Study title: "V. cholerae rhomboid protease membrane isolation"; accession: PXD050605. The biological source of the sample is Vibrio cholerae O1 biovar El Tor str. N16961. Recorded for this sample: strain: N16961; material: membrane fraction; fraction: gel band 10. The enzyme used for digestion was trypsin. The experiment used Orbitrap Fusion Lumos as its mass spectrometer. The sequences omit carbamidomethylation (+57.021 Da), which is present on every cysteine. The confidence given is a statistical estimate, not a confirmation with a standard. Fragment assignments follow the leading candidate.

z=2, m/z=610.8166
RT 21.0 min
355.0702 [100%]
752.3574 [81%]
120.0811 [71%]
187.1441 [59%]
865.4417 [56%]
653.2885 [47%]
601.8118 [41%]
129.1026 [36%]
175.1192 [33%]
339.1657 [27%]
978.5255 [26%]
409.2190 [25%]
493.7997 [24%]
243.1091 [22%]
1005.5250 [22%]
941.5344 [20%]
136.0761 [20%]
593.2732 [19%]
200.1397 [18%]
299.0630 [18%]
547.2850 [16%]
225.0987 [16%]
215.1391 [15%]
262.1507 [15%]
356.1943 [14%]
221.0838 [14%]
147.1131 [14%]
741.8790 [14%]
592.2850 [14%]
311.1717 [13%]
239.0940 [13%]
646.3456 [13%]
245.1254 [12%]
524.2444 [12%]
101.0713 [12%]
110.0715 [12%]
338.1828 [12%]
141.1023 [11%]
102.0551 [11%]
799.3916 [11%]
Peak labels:
ion	m/z
y1	175.1192
y3	409.2190
y4	524.2444
y5	653.2885
y6	752.3574
y7	865.4417
y8	978.5255
b2	243.1091
b3	356.1943
b2-H2O	225.0987
b3-H2O	338.1828
b3-NH3	339.1657
a1	101.0713
p-H2O^2+	601.8118
imm E	102.0551
imm F	120.0811
Rank 1: QNLLVEDSFR
Conf.: 98%
Formula: C53H85N15O18 | Calculated monoisotopic mass: 1219.6197 Da | Share of listed intensity explained: 49% | Precursor neutral mass: 1219.619 Da | Residues whose order the peaks leave open: Q1-N2, S8-F9